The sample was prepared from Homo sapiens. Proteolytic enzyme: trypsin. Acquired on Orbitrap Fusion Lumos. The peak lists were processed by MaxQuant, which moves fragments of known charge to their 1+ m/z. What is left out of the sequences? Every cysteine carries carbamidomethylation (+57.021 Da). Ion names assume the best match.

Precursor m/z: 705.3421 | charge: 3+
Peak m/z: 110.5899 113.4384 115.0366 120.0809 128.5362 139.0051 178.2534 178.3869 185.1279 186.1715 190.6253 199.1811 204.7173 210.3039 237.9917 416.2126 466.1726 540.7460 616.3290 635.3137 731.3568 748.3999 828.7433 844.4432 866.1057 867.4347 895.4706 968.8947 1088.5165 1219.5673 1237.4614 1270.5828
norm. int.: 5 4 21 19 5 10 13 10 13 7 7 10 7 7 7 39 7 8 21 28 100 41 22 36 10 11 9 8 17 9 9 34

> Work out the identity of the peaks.
185.13	y1
416.21	y4
616.33	y6
731.36	y7
844.44	y8
1088.52	y10
1219.57	y11
635.31	b6
748.40	b7
895.47	b8
1270.58	b11
120.08	imm F

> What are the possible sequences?
EHAPSIIFMDEIDSIGSSR[+10.0083] [99%]